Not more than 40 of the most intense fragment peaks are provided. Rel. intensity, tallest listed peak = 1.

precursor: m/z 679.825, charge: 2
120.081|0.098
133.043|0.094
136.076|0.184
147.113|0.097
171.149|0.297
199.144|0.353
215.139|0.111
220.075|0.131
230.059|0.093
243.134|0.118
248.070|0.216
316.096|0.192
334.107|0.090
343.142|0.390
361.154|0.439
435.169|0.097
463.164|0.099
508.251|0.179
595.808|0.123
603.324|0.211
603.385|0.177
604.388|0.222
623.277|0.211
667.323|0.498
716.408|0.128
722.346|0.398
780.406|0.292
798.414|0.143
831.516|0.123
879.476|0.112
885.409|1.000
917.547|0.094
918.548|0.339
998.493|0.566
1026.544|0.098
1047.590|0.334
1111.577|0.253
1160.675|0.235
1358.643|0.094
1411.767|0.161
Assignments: 120.081 immonium F, 133.043 a1, 136.076 immonium Y, 220.075 a2, 230.059 b2-H2O, 248.070 b2, 343.142 b3-H2O, 361.154 b3, 508.251 y4, 623.277 y5, 722.346 y6, 885.409 y7, 998.493 y8, 1111.577 y9, 1358.643 precursor
Rank 1: C(cam)SLLYVDFEGR (99%)
Calculated monoisotopic mass: 1357.6336 Da; Matched intensity: 48%; Backbone bonds with an ion: 6 of 10; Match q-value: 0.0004; Stretches of unproven order: C1-S2, F8-R11

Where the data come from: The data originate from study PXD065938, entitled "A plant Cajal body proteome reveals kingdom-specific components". Origin (species): Nicotiana benthamiana. Conditions of this sample: material: leaf nuclear fractions and isolated Cajal bodies; extract: fluorescence-activated sorted nuclei and particles, crosslink reversed; method: label-free, Orbitrap Exploris 480, top20 HCD; pooled peak list. The peptides come from proteins digested with trypsin. Charge deconvolution was applied to those fragments whose charge was readable.